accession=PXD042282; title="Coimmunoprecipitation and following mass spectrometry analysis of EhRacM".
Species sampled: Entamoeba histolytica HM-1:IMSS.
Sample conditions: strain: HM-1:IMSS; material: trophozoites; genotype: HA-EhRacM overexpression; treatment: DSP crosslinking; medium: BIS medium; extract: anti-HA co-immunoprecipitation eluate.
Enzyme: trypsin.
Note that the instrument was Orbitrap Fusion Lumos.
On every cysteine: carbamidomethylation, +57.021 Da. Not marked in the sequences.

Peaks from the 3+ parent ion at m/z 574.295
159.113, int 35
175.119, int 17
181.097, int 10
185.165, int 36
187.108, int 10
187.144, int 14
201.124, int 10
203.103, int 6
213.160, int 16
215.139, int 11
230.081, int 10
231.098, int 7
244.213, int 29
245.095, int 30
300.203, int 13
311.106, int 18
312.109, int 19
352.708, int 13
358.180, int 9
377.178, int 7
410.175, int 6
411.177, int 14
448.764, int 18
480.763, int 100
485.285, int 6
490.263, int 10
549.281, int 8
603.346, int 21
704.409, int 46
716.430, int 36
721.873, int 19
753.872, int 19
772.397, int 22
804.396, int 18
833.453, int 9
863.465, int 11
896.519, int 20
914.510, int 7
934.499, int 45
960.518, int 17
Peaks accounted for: y(1) 175.119; y(4) 549.281; y(12)++ 753.872; y(13)++ 804.396; b(2) 215.139; b(8) 914.510; y(4)-CH4SO 485.285; y(12)-CH4SO++ 721.873; y(13)-CH4SO++ 772.397; a(2) 187.144
First choice: LTFRPLGEEELM(ox)NR [90%]
Mods: oxidation on M12
Explained intensity: 18%
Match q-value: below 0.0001
Organism: Entamoeba histolytica
Order not fixed by the main ion series: F3-E8, L11-N13
Likely co-fragmented peptide: SVPM(ox)ILISDR, 2+, precursor 573.81. Ions: b(2) 187.108; y(3) 377.178; y(4) 490.263; y(5) 603.346; y(6) 716.430; y(7) 863.465; y(8) 960.518